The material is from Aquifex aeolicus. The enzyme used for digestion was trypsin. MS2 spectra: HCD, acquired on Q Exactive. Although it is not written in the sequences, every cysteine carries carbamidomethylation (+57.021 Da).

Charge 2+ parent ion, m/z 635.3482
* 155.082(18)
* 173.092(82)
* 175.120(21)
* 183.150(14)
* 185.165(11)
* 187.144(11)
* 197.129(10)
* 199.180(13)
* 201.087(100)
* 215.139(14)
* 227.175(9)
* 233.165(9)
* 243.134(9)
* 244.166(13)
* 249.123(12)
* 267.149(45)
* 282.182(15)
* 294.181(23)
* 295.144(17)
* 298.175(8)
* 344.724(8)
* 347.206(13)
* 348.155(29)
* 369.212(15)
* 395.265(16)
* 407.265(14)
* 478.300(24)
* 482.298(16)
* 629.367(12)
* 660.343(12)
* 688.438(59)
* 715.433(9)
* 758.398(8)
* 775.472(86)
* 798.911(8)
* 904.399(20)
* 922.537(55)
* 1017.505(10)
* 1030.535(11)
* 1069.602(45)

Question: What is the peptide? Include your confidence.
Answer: AEFFSPIALFK - 99%

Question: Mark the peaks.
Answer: 201.087 (b_2), 775.472 (y_7), 173.092 (a_2), 688.438 (y_6), 922.537 (y_8), 267.149 (int. FF-28), 1069.602 (y_9), 348.155 (b_3), 478.300 (y_4), 294.181 (y_2), 295.144 (int. FF), 395.265 (int. PIAL), 282.182 (int. PIA), 369.212 (int. SPIA), 407.265 (y_3), 298.175 (int. SPI), 344.724 (y_6(2+))

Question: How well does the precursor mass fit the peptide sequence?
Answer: Against the calculated m/z of 635.3475, the error is +1.1 ppm.